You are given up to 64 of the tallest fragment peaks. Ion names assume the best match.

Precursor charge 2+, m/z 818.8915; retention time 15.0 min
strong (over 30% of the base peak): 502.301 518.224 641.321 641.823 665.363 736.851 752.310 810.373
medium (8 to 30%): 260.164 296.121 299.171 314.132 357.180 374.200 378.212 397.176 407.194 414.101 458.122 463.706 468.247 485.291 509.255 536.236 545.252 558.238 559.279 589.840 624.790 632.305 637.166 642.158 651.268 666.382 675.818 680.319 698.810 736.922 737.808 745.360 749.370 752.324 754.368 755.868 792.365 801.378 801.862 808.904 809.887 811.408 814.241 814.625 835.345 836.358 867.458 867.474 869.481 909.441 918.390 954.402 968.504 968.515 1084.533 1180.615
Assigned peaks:
260.164,y2
374.200,y3
502.301,y4
665.363,y5
867.458,y7
968.504,y8
641.321,y11²⁺
754.368,y13²⁺
357.180,y3-NH3
745.360,y13-H2O²⁺
536.236,b5-H2O
651.268,b6-H2O
752.310,b7-H2O
954.402,b9-H2O
736.851,b13-H2O²⁺
809.887,parent-H2O²⁺
810.373,parent-NH3²⁺
314.132,internal PTD
641.823,y11²⁺+i
Suggested sequence: EPEPTDTTTYKNLQ
Confidence in the match: 0.99
PTMs: none; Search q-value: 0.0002; Protein match: NADH dehydrogenase [ubiquinone] flavoprotein 3, mitochondrial (Ndufv3, Q8BK30); Residues: 58-71; Order taken from the database: P2-E3, P4-D6, L13-Q14

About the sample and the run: The sample was prepared from Mus musculus. Experimental condition: material: cerebellum; extract: endogenous peptide extract. No digest: the peptides were measured without adding a protease. Instrument: timsTOF HT.